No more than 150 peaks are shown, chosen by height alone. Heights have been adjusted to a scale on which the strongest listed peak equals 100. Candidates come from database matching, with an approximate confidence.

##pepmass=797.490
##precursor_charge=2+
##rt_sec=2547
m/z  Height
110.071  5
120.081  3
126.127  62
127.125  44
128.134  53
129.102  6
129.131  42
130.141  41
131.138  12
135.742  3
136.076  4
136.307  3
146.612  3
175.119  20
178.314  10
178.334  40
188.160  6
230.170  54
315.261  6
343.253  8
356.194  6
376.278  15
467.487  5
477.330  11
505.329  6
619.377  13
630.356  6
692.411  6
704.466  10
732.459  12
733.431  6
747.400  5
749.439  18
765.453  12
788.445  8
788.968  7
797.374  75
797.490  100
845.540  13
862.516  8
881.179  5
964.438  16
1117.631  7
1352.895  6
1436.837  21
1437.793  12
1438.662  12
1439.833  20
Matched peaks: 376.278 [y1+] | 477.330 [y2+] | 692.411 [y4+] | 749.439 [y5+] | 862.516 [y6+] | 505.329 [b2+] | 619.377 [b3+] | 732.459 [b4+] | 845.540 [b5+] | 704.466 [a4+] | 788.968 [p-NH3++] | 797.490 [p++] | 120.081 [Imm-F] | 230.170 [tag ion] | 126.127 [reporter] | 127.125 [reporter] | 128.134 [reporter] | 129.131 [reporter] | 130.141 [reporter] | 131.138 [reporter]
Matches:
  K[TMT6plex]FNILGTNTK[TMT6plex] | good, 85%
  [TMT6plex]-KFNILGTNTK[TMT6plex] | speculative, 10%
The doubt is over which residue is modified.
Chemical formula: C67[13C]8H126N16[15N]2O19
Theoretical neutral mass: 1592.9656 Da
Bonds covered: 7 of 9
Source protein: Signal transducer and activator of transcription 3 (STAT3, P40763)
Residues: 383-392
Protein's organism: Homo sapiens

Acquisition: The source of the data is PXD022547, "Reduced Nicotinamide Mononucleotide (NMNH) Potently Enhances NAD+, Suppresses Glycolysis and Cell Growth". Sample source (organism): Homo sapiens. Experimental condition: material: cultured cells. The proteins underwent trypsin digestion. Instrument: Orbitrap Fusion Lumos, HCD.